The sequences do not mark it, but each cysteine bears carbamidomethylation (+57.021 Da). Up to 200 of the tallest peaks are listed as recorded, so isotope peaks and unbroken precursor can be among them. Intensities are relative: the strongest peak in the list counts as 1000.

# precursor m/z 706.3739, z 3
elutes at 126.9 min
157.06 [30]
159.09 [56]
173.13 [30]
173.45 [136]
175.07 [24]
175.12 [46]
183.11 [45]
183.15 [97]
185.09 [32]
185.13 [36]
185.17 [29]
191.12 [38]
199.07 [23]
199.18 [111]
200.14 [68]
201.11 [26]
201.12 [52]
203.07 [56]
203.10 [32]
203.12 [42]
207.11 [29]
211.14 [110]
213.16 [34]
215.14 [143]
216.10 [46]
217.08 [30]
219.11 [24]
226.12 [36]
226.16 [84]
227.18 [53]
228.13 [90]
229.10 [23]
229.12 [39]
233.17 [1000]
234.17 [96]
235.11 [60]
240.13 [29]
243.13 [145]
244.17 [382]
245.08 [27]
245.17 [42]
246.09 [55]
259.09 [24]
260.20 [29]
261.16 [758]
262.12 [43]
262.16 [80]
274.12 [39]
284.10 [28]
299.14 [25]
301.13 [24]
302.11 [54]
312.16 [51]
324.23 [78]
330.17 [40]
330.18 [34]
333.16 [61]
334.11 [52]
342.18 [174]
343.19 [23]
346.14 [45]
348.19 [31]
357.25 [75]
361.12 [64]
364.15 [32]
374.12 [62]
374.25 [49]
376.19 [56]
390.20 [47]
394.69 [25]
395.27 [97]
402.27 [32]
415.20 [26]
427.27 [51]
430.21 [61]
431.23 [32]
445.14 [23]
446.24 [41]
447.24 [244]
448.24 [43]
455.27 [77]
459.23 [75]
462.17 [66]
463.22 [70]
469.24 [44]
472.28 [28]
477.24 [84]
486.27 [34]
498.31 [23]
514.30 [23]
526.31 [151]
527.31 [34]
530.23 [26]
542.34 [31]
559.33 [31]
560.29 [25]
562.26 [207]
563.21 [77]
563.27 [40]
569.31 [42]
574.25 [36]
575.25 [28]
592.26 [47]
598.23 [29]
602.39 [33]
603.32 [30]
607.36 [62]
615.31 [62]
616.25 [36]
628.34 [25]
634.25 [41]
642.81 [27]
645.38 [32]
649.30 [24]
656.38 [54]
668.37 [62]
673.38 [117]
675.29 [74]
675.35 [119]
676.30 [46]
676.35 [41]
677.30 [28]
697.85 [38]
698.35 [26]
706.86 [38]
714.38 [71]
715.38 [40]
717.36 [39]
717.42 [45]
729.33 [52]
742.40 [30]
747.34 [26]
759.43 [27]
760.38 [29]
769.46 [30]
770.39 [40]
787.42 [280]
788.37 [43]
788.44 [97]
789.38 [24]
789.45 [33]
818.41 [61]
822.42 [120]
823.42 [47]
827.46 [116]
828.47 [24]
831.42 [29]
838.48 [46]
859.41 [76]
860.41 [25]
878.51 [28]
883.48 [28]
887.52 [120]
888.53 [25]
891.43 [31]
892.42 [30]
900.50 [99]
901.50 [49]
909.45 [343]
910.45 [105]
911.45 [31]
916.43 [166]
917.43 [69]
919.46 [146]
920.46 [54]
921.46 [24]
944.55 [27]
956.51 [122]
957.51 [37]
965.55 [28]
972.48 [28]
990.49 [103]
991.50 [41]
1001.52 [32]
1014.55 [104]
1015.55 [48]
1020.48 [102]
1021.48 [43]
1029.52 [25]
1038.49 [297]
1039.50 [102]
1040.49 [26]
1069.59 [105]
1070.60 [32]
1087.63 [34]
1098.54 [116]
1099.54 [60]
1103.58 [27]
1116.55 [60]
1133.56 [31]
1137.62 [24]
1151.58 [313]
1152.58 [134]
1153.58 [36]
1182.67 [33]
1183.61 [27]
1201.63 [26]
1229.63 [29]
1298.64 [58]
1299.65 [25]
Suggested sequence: MPLIAFNINLATTNMDIPK
How sure: very high, 99%
Lower-ranked matches: none in contention
Modified residues: none | Chemical formula: C95H157N23O27S2 | Source protein: glutamate formimidoyltransferase (ftcD, D5RBK0) | Measured neutral mass: 2116.100 Da | Order not shown by the fragments: M1-P2, P18-K19
Assigned peaks: 201.11 -> a2, 226.16 -> y2-H2O, 229.10 -> b2, 244.17 -> y2, 245.17 -> y2 isotope, 342.18 -> b3, 343.19 -> b3 isotope, 357.25 -> y3, 427.27 -> a4, 455.27 -> b4, 472.28 -> y4, 498.31 -> a5, 526.31 -> b5, 527.31 -> b5 isotope, 603.32 -> y5, 645.38 -> a6, 673.38 -> b6, 717.36 -> y6, 759.43 -> a7, 770.39 -> b7-NH3, 787.42 -> b7, 818.41 -> y7, 883.48 -> b8-NH3, 900.50 -> b8, 901.50 -> b8 isotope, 919.46 -> y8, 920.46 -> y8 isotope, 921.46 -> y8 2nd isotope, 972.48 -> y9-H2O, 990.49 -> y9, 991.50 -> y9 isotope, 1014.55 -> b9, 1015.55 -> b9 isotope, 1103.58 -> y10

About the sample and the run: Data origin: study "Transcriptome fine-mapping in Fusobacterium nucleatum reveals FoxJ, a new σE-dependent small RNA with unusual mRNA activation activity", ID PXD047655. The biological source of the sample is Fusobacterium nucleatum subsp. nucleatum ATCC 23726. Gel band excision with in-gel trypsin digestion, or reduction/alkylation, acetone precipitation, Lys-C/trypsin digestion of total protein; nanoLC-MS/MS on Orbitrap Fusion ETD with EASY-nLC 1000; MaxQuant label-free quantification. Conditions of this sample: strain: ATCC 23726; material: cells; genome: NZ_CP028109.1. Protein digestion was performed with trypsin. Setup: Orbitrap Fusion, HCD.